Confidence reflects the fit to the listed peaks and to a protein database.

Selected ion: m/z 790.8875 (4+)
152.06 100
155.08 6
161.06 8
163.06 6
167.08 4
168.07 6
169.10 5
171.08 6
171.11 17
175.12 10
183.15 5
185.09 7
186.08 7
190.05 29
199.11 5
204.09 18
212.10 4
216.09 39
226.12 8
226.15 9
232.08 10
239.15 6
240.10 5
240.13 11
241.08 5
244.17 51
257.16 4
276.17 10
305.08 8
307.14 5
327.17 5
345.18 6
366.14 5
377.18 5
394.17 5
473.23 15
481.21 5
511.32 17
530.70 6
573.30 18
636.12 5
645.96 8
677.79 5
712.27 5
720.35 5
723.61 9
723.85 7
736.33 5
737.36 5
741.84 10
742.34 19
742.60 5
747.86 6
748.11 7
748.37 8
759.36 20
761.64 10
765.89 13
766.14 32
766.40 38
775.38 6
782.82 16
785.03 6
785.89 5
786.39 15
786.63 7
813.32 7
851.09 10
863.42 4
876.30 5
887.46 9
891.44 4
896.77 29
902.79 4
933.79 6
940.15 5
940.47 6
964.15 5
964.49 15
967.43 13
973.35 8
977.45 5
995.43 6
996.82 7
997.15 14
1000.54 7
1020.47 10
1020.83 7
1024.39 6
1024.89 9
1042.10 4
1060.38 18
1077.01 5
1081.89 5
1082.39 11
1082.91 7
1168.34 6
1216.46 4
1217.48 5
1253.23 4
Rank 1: TDKQPITSHLSSDTTTSGTSDLKGEPAETR, probability 0.90
Mods: none
Precursor error: +1.3 ppm
Measured neutral mass: 3159.521 Da
Labelled peaks:
- y(1), 175.12
- y(2), 276.17
- b(3)-H2O, 327.17
- b(3), 345.18
- b(4), 473.23
- y(5), 573.30
- y(7)-NH3, 742.34
- b(14)-NH3^2, 747.86
- b(14)-NH3^2 iso1, 748.37
- y(7), 759.36
- precursor-NH3^4, 786.63
- b(25)^3, 863.42
- y(8), 887.46
- y(26)^3, 896.77
- y(9), 1000.54
- y(20)^2, 1020.47
- y(21)^2, 1077.01

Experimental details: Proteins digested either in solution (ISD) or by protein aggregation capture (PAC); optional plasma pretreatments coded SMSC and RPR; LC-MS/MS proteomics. Enzymatic digestion was performed using trypsin. The method of fragmentation was HCD.